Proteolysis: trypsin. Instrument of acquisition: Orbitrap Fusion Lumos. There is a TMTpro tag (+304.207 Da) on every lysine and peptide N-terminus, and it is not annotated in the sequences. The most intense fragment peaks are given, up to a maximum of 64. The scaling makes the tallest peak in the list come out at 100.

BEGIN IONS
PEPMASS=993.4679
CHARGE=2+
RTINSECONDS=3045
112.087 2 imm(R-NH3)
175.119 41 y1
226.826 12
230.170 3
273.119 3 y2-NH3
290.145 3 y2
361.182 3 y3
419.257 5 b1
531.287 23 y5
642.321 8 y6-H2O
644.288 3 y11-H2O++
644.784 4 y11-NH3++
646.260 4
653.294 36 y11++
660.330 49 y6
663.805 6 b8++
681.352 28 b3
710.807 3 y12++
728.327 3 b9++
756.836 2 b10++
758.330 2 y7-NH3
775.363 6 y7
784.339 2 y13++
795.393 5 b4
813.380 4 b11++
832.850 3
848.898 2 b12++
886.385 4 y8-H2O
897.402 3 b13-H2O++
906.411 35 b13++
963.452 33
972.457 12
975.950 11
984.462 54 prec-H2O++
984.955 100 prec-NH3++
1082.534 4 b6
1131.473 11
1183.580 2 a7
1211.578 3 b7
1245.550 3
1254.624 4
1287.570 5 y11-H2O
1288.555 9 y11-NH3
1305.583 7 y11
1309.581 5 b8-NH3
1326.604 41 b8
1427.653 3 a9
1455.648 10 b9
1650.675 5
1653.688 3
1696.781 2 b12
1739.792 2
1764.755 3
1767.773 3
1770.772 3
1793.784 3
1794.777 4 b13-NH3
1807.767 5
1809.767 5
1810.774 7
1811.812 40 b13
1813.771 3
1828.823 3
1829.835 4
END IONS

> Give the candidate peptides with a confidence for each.
NFDNMREDEGLADR [0.99]

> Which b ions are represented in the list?
b1, b3, b4, b6, b7, b8, b9, b10, b11, b12 and b13.

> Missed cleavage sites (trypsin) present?
Count: 1. Location: after R6.